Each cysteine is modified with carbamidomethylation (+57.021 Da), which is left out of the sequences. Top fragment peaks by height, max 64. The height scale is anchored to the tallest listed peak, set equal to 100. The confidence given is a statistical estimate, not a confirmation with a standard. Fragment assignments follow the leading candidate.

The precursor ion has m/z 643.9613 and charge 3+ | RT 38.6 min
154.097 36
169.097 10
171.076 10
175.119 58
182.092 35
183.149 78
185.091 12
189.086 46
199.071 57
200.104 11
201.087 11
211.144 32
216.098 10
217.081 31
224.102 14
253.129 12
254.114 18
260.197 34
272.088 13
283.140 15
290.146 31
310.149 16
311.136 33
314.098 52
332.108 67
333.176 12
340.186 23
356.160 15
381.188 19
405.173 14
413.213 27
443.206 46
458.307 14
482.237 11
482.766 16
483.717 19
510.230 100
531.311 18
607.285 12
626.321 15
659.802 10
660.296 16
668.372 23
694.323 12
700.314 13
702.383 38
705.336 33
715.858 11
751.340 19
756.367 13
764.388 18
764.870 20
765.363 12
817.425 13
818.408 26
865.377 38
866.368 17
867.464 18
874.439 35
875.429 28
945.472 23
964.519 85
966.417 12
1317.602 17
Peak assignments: 175.119 = y1 +R, 290.146 = y2 +D, 702.383 = y6, 817.425 = y7 +N[+0.9840], 874.439 = y8 +G, 945.472 = y9 +A, 1317.602 = y12 +ENE, 715.858 = y13++ +I, 217.081 = b2 +DT, 332.108 = b3 +D, 199.071 = b2-H2O, 314.098 = b3-H2O, 189.086 = a2, 340.186 = internal PIE
ID: DTDAPIENEAGN[+0.9840]GLKNDR [likely, 70%]; else DTDAPIENEAGNGLKN[+0.9840]DR [unlikely, 25%]
Protein match: Peptidyl-prolyl cis-trans isomerase (ppiB, Q1LPF8)
Organism: Cupriavidus metallidurans

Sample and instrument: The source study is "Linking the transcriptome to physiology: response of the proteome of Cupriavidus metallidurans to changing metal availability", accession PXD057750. Material from Cupriavidus metallidurans CH34 was analysed. Conditions of this sample: medium: Tris-buffered mineral salt medium with sodium gluconate. Protease for the digest: trypsin. Acquired on Orbitrap Exploris 480 with HCD.